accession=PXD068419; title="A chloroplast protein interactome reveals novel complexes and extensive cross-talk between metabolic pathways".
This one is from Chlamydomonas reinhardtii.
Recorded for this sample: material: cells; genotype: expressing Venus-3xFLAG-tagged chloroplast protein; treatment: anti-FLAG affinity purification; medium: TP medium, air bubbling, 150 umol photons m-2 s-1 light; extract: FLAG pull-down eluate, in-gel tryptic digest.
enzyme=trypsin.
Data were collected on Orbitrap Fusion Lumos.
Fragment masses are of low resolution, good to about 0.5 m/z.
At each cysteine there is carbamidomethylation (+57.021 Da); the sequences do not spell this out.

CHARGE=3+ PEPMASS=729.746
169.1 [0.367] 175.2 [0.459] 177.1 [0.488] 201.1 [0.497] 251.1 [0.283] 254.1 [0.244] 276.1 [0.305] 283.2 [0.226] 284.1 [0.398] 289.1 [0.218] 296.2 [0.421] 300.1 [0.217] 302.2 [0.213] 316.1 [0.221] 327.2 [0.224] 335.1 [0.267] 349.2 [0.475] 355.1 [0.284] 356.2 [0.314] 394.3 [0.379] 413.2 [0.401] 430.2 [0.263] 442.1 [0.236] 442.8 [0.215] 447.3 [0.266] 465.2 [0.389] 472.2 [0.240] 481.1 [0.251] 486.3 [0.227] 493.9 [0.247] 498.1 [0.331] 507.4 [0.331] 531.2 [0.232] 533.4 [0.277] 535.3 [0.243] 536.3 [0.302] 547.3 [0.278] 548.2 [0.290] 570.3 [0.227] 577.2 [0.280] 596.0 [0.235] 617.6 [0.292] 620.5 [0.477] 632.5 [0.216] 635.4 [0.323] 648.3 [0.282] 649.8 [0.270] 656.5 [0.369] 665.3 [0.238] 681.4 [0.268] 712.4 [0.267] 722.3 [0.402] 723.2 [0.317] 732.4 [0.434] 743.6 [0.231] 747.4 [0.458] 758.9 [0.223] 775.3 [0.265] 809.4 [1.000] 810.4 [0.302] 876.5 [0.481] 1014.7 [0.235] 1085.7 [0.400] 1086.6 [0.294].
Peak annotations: 349.2 is y3+; 175.2 is y3++; 577.2 is y5+; 289.1 is y5++; 648.3 is y6+; 747.4 is y7+; 169.1 is b2+; 535.3 is b6+; 1014.7 is b11+; 1085.7 is b12+; 656.5 is b14++; 876.5 is y8+ or y17++; 1086.6 is b12+ iso1
Assignment: APAPVVPVPADALLEVAEVTTK (confidence 90%)
PTMs: none | Elemental formula: C100H167N23O31 | Monoisotopic mass: 2186.2198 Da | Source protein: C2H2-type domain-containing protein (CHLRE_03g152150v5, A8J2L0) | Protein positions: 303-324 | Protein's organism: Chlamydomonas reinhardtii | Order taken from the database: A1-P2, A3-V6, P7-D11, E18-V19, T20-K22